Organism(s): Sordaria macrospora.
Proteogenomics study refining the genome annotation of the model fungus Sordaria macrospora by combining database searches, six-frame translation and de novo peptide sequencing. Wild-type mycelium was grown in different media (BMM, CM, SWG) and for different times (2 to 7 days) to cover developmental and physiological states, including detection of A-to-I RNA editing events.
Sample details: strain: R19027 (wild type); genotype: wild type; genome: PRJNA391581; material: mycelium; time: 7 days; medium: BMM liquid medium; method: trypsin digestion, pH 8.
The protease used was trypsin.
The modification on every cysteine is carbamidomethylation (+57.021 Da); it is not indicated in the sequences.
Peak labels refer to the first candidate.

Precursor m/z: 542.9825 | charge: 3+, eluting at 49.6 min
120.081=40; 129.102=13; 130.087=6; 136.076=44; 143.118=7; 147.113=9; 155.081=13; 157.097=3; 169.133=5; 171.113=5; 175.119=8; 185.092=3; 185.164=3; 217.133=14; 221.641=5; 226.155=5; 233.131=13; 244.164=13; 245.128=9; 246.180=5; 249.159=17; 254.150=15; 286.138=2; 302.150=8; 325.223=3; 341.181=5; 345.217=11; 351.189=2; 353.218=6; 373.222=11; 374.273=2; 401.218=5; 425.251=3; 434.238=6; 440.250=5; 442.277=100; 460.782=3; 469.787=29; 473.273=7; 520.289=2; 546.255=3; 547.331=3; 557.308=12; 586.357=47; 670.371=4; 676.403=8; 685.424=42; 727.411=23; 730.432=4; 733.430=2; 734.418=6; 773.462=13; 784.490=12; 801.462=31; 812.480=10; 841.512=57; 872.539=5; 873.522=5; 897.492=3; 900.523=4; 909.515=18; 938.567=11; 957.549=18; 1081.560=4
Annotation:
175.119	y1+
442.277	y4+
221.641	y4++
557.308	y5+
727.411	y7+
520.289	b4+
730.432	b6+
801.462	b7+
900.523	b8+
957.549	b9+
425.251	y4-NH3+
440.250	y9-H2O++
249.159	a2+
773.462	a7+
872.539	a8+
286.138	int. GLD
136.076	Y immonium
Proposed peptides: {"YLSRPLAVGLDPAVR": 0.99}
Mods: none | Formula: C74H123N21O20 | Theoretical neutral mass: 1625.9253 Da | Precursor error: +0.2 ppm | Matched intensity: 37% | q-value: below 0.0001 | From protein: Uncharacterized protein (SMACR_06910, A0A8S8ZU94) | Residues: 346-360 | Taxon: Sordaria macrospora | Stretches of unproven order: Y1-R4, P5-L6, P12-V14
Probable co-eluting peptide: FPGVVIQTPK (2+, m/z 543.32): y1+ 147.113, y2+ 244.164, b2+ 245.128, b3+ 302.150, b4+ 401.218, y4+ 473.273, y5+ 586.357, y6+ 685.424, y7+ 784.490, y8+ 841.512, y9+ 938.567